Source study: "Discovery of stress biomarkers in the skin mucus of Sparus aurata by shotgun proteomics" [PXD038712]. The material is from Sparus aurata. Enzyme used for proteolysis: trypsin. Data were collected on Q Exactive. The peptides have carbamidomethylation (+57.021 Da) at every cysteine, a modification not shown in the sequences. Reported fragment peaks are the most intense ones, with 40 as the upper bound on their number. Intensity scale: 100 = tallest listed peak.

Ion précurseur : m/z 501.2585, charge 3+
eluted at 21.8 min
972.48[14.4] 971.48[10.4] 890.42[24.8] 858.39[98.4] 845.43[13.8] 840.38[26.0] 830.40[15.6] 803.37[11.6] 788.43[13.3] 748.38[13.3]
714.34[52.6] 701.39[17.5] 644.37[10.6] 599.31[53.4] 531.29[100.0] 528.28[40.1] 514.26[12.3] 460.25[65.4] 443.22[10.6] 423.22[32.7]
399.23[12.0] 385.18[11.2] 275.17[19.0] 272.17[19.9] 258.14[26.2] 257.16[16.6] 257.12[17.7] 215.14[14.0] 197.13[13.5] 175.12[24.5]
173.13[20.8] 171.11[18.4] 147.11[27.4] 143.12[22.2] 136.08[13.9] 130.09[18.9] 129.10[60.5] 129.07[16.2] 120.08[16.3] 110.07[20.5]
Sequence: LSLSNGAAGGGAGVEGGK
ID confidence: possible, 60%
Other contenders: VATKDTDGNAERPK [unlikely, 5%]
Identified fragments under the best match: {"y1": 147.11, "y1-H2O": 129.10, "y1-NH3": 130.09, "y6-H2O": 528.28, "y7-H2O": 599.31, "y9-NH3": 714.34, "a2": 173.13, "internal GAAG": 257.12}